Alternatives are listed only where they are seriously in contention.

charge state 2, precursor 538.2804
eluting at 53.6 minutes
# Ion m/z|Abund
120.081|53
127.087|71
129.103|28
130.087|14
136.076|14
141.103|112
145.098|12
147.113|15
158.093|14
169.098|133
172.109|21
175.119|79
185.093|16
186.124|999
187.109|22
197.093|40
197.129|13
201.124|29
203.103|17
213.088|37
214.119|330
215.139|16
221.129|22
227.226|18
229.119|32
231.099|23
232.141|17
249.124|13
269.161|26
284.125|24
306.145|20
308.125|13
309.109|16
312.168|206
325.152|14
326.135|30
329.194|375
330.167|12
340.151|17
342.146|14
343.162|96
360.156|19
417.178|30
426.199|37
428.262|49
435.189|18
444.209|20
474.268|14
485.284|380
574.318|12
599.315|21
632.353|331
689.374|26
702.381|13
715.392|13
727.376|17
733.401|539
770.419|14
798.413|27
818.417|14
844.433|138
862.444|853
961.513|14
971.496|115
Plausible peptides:
- NVETFGVPGR (99%)
Monoisotopic mass: 1074.5458 Da; Precursor mass error: +0.4 ppm; Cleavages seen: 9 of 9; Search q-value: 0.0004; Organism: Danio rerio; Precursor neutral mass: 1074.546 Da; Specificity: one end was not made by the enzyme; Residues whose order the peaks leave open: none
Interpreted peaks: imm F 120.081 | y(1)-NH3 158.093 | y(1) 175.119 | a(2) 186.124 | b(2)-NH3 197.093 | internal VP 197.129 | internal VE-CO 201.124 | internal ET-CO 203.103 | internal ET-H2O 213.088 | b(2) 214.119 | internal TF-CO 221.129 | internal VE 229.119 | internal ET 231.099 | y(2) 232.141 | internal TF 249.124 | internal TFG 306.145 | y(3)-NH3 312.168 | b(3)-H2O 325.152 | b(3)-NH3 326.135 | y(3) 329.194 | internal VET 330.167 | b(3) 343.162 | b(4)-H2O 426.199 | y(4) 428.262 | internal ETFG 435.189 | b(4) 444.209 | y(5) 485.284 | y(6) 632.353 | y(7)-H2O 715.392 | y(7) 733.401 | y(8) 862.444 | y(9) 961.513

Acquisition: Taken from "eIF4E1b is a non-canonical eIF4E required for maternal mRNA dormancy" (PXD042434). The sample comes from Danio rerio. The protein sample was treated with trypsin for digestion. The fragments were produced by HCD.